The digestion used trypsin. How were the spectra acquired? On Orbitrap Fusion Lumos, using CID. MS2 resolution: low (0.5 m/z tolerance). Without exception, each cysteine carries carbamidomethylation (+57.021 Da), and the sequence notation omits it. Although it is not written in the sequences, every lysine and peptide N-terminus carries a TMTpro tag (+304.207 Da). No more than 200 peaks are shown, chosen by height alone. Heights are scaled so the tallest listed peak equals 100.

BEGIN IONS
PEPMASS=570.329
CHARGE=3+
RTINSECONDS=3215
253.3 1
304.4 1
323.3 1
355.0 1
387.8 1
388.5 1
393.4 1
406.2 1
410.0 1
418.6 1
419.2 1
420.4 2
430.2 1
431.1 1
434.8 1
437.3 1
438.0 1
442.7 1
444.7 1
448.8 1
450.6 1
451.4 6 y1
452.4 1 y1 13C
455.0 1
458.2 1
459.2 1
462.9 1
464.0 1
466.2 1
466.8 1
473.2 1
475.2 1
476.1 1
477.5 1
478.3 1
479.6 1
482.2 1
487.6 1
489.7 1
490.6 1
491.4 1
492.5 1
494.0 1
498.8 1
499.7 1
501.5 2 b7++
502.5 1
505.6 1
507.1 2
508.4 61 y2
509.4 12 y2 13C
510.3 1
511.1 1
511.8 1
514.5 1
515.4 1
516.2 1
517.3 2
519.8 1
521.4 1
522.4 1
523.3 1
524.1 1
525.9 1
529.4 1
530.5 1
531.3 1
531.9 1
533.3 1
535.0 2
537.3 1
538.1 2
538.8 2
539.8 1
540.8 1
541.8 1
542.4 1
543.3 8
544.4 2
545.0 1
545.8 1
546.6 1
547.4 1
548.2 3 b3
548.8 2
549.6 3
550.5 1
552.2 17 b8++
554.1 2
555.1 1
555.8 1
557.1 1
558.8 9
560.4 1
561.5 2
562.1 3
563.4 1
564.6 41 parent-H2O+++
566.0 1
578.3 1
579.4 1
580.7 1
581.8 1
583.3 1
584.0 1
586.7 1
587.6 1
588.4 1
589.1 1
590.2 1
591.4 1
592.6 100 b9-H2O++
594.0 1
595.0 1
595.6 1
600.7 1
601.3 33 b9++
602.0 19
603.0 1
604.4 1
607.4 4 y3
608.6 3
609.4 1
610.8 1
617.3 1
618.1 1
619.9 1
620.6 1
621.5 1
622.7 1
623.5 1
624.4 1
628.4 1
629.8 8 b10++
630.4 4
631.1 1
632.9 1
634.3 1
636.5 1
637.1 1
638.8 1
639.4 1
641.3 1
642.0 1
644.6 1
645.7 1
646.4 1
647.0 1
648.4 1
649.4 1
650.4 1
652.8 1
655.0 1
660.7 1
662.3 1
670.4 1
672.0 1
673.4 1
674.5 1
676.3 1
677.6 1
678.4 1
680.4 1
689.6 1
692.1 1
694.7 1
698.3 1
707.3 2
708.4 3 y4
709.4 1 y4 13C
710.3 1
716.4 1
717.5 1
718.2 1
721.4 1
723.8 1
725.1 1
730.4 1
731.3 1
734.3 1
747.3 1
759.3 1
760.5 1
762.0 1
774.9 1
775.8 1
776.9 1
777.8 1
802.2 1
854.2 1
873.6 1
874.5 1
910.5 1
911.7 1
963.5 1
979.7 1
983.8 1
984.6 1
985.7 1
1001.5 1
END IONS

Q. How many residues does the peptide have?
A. Residues: 11.

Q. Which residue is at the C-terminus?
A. It is lysine (K).

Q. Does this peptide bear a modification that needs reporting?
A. Nope.

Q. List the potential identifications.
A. GGEPDLQTVGK (confidence 99%)